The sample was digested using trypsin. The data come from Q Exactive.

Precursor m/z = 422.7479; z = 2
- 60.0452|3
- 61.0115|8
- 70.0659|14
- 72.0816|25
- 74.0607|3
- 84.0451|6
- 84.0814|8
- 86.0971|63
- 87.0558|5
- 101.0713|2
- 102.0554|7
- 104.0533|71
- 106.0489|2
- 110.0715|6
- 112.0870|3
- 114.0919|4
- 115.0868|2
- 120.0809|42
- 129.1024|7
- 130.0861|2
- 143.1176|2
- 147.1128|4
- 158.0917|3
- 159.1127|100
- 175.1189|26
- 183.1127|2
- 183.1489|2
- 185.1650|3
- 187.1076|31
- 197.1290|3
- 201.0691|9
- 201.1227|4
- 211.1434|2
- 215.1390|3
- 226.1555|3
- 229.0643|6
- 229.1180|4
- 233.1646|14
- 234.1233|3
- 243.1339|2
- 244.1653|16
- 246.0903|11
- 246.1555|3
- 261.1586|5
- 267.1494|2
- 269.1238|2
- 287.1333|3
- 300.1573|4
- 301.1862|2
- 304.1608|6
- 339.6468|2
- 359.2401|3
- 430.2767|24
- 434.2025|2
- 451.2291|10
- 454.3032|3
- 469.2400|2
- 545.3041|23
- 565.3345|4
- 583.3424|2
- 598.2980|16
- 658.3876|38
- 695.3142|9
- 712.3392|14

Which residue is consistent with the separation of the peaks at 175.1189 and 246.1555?
Subtraction gives 71.0366, which matches the residue mass of alanine (A) (71.0371).

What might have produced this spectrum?
SVLDAIAR
Confidence: almost certain, 99%

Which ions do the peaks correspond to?
a1+ 60.0452 | immonium V 72.0816 | immonium L/I 86.0971 | immonium R-NH3 112.0870 | y1-NH3+ 158.0917 | a2+ 159.1127 | y1+ 175.1189 | b2+ 187.1076 | int(LD-CO) 201.1227 | int(LD) 229.1180 | y2+ 246.1555 | int(LDA) 300.1573 | y3+ 359.2401 | y4+ 430.2767 | y5+ 545.3041 | y6+ 658.3876

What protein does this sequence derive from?
Adventurous gliding motility protein AgmK (agmK, Q1D2V1), residues 1518 to 1525.

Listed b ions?
b2.

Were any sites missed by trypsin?
Count: 0.